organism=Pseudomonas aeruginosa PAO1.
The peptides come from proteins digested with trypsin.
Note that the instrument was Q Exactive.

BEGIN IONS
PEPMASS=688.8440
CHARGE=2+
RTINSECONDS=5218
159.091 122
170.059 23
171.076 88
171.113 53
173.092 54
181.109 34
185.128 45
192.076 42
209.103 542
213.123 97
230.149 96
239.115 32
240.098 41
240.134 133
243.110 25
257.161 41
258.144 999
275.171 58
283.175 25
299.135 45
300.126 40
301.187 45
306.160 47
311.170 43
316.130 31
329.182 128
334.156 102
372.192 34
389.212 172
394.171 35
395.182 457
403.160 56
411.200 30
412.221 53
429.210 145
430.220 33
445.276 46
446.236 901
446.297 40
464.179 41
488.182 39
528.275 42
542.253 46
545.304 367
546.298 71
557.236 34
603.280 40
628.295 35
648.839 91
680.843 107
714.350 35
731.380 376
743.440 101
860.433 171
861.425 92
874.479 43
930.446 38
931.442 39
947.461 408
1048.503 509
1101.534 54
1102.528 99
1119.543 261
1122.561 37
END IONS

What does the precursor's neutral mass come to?
It comes to 1375.673 Da, via (m/z − 1.00728) × 2.

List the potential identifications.
1) SGLATSEWVGNQK, probability 99%

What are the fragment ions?
  275.171 y2 +QK
  389.212 y3 +N
  446.236 y4 +G
  545.304 y5 +V
  731.380 y6 +W
  860.433 y7 +E
  947.461 y8 +S
  1048.503 y9 +T
  1119.543 y10 +A
  258.144 b3 +SGL
  329.182 b4 +A
  931.442 b9
  257.161 y2-H2O
  372.192 y3-NH3
  429.210 y4-NH3
  528.275 y5-NH3
  714.350 y6-NH3
  1101.534 y10-H2O
  240.134 b3-H2O
  311.170 b4-H2O
  412.221 b5-H2O
  628.295 b7-H2O
  230.149 a3
  301.187 a4
  171.113 internal GL
  173.092 internal AT
  185.128 internal LA
  243.110 internal NQ
  316.130 internal EW
  403.160 internal SEW
  159.091 Imm-W
Likely also present: QQM[+15.9949]TMANIGAGLK, 2+, precursor 689.84. Ions: y5 445.276, y8 743.440, y9 874.479, y11 1122.561